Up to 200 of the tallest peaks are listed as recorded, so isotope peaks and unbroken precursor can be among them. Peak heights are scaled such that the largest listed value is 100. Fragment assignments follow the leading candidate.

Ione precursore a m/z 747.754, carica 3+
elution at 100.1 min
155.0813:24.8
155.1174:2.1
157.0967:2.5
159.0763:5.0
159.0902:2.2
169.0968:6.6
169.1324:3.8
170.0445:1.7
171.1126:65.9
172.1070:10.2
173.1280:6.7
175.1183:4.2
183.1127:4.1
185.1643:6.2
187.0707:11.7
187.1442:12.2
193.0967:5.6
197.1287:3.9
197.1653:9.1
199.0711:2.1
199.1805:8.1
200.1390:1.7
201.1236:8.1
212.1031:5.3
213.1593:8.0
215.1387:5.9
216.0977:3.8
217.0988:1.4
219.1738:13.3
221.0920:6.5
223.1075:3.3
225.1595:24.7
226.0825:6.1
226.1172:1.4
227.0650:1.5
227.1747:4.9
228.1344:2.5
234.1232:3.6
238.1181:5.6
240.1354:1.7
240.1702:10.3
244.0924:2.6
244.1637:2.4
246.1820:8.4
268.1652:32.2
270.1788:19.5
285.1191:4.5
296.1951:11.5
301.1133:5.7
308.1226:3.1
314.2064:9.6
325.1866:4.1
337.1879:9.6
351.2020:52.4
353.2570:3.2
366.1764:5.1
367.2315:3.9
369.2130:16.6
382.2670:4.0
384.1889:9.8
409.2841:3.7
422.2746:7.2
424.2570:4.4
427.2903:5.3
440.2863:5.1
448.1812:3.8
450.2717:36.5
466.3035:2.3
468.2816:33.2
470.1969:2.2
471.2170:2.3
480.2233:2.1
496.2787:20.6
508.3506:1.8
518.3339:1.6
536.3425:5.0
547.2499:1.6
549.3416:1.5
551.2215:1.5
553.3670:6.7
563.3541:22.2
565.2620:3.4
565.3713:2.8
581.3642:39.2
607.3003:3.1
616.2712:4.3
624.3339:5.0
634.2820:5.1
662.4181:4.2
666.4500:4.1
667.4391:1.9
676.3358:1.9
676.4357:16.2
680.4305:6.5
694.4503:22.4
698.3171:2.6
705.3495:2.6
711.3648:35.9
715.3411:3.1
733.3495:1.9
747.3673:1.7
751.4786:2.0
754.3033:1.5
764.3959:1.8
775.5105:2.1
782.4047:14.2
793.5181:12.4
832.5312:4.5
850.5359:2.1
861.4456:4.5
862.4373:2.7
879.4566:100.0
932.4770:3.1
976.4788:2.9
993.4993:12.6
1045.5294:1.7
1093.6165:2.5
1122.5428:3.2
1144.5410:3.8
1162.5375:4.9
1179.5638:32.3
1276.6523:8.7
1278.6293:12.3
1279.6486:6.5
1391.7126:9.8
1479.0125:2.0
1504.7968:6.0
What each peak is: 171.11 = b2; 246.18 = y2; 268.17 = int PGL; 270.18 = b3; 296.20 = int LTV-H2O; 301.11 = int GEN; 314.21 = int LTV; 367.23 = b4; 369.21 = int PGLT; 384.19 = int PASQ; 424.26 = b5; 427.29 = int LTVI; 468.28 = int PGLTV; 471.22 = int PASQS; 496.28 = y4; 581.36 = int PGLTVI; 624.33 = y5; 634.28 = int PASQSY; 711.36 = y6; 764.40 = y7-H2O; 782.40 = y7; 832.53 = b9-H2O; 850.54 = b9; 861.45 = y8-H2O; 862.44 = y8-NH3; 879.46 = y8; 976.48 = y9-NH3; 993.50 = y9; 1122.54 = y10; 1162.54 = y11-NH3; 1179.56 = y11; 1278.63 = y12; 1391.71 = y13; 1504.80 = y14
Match: GIVPGLTVILVGENPASQSYVK (99%)
Modifications: none
Calculated monoisotopic mass: 2240.2416 Da
Matched intensity: 49%
Bond coverage: 16 of 21
Organism: Priestia megaterium
Precursor neutral mass: 2240.240 Da

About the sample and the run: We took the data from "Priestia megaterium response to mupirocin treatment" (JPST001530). The sample under study is from Priestia megaterium NBRC 15308 = ATCC 14581. The study examines the expression of two isoleucyl-tRNA synthetase genes (ileS1, constitutive; ileS2, stress-induced and conferring mupirocin resistance) in Priestia megaterium. Cells were grown under control conditions and with mupirocin, and their proteomes were analysed. The proteins underwent trypsin digestion. The experiment used Q Exactive as its mass spectrometer.